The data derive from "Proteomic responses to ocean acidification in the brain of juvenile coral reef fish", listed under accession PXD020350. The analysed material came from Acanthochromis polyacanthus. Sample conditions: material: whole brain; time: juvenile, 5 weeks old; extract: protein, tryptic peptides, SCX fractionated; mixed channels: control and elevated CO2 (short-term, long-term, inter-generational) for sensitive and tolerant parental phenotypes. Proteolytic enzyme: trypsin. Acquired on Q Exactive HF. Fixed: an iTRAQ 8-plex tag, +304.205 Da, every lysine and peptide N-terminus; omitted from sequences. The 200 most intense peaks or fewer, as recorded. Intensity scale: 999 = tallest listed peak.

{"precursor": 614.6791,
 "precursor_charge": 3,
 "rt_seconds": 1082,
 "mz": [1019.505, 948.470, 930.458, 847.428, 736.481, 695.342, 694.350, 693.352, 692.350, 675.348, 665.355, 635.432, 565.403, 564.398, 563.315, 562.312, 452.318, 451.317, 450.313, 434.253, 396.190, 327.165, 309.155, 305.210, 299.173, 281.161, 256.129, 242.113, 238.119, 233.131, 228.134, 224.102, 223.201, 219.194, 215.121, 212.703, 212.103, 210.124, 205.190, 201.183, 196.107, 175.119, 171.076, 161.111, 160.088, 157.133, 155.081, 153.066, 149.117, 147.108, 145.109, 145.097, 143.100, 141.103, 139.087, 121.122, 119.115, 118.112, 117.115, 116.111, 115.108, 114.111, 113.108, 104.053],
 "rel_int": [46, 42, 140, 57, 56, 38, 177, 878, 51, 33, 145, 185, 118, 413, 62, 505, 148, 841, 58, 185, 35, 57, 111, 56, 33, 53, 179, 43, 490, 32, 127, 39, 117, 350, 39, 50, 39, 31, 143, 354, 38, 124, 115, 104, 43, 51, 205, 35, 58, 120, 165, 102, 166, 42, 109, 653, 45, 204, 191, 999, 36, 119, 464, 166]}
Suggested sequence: EQMPGTASTAIK (firm)
Modifications: only the fixed ones
Matched intensity: 72%
Bond coverage: 10 of 11
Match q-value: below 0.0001
Source protein: Serotransferrin (A0A3Q1FJK2)
Location: 330-341
Organism: Acanthochromis polyacanthus
Measured neutral mass: 1841.015 Da
Order not fixed by the main ion series: P4-G5
Assigned peaks: 116.11 tag reporter, 693.35 b3, 451.32 y1, 121.12 tag reporter, 562.31 b2, 238.12 PGT-H2O internal, 113.11 tag reporter, 564.40 y2, 155.08 PG internal, 118.11 tag reporter, 117.12 tag reporter, 635.43 y3, 434.25 b1, 256.13 PGT internal, 694.35 b3 iso1, 104.05 immonium M, 452.32 y1 iso1, 665.36 a3, 930.46 b6-H2O, 114.11 tag reporter, 565.40 y2 iso1, 563.32 b2 iso1, 327.17 PGTA internal, 847.43 b5, 305.21 cleaved tag, 736.48 y4, 1019.51 b7, 119.12 tag reporter, 948.47 b6, 115.11 tag reporter, 675.35 b3-H2O